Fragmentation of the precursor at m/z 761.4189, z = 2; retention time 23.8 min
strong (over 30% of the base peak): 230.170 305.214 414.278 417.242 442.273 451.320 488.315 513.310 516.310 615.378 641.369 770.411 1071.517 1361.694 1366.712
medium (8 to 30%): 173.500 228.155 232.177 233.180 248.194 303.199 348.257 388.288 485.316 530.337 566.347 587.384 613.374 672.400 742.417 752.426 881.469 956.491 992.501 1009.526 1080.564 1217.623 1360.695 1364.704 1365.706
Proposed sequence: [TMTpro]-HAQEWDK[TMTpro]
Reliability: confident
Also possible: none in contention
Modifications: a TMTpro tag on the N-terminus and a TMTpro tag on K7 | Molecular formula: C56[13C]14H106N14[15N]4O19 | Calculated mass: 1520.8233 Da | Precursor error: -0.0 ppm | Share of listed intensity explained: 52% | Protein: Amine oxidase [flavin-containing] A (Maoa, P21396) | Location: 148-154 | Species: Rattus norvegicus | Neutral mass: 1520.823 Da | Residues the ladder does not order: none
Peak labels: y1 (451.320), y2 (566.347), y3 (752.426), y4 (881.469), y5 (1009.526), y6 (1080.564), b1 (442.273), b2 (513.310), b3 (641.369), b4 (770.411), b5 (956.491), b6 (1071.517), y5-NH3 (992.501), a1 (414.278), a2 (485.316), a3 (613.374), a4 (742.417), tag ion (305.214)

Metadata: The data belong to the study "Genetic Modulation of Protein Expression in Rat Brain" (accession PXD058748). Biological source: Rattus norvegicus. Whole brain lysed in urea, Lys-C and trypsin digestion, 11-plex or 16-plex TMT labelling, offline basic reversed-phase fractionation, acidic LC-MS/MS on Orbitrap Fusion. Peptides were produced with trypsin as the protease. The spectra come from Orbitrap Fusion, and fragmentation was by HCD.